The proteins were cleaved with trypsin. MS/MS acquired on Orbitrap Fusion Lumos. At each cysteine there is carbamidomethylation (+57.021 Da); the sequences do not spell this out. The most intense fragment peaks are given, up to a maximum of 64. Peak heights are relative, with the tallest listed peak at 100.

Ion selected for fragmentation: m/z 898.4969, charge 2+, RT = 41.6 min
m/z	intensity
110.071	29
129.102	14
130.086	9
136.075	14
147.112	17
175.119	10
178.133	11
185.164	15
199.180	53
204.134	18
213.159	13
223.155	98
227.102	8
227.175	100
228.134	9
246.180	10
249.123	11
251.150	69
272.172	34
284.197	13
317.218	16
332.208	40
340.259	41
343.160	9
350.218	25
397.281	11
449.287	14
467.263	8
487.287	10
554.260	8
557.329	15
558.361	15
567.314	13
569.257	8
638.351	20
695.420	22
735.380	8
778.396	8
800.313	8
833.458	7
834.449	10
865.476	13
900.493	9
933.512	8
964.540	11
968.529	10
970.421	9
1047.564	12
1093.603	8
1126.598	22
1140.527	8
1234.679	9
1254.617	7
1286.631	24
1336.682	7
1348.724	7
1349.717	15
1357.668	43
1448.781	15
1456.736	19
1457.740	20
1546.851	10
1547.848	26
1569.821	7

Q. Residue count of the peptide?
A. A total of 17 residues.

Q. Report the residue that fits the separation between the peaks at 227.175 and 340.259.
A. Here the gap is 113.084, a match for leucine or isoleucine (L/I) with its residue mass of 113.084.

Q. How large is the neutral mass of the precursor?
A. The neutral mass is 1794.979 Da, from (m/z − 1.00728) × 2.

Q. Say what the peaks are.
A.
- y1 +K, 147.112
- y2 +G, 204.134
- y3 +I, 317.218
- y6 +AGL, 558.361
- y7 +H, 695.420
- y9 +SW, 968.529
- y11 +GT, 1126.598
- y12 +C, 1286.631
- y13 +A, 1357.668
- y14 +V, 1456.736
- y15 +I, 1569.821
- b2 +II, 227.175
- b3 +I, 340.259
- y1-18, 129.102
- y1-17, 130.086
- a2, 199.180
- int IVA, 284.197
- int IIVA, 397.281
- imm H, 110.071
- y14+i, 1457.740

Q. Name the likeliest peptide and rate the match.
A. IIIVACGTSWHAGLIGK (0.99)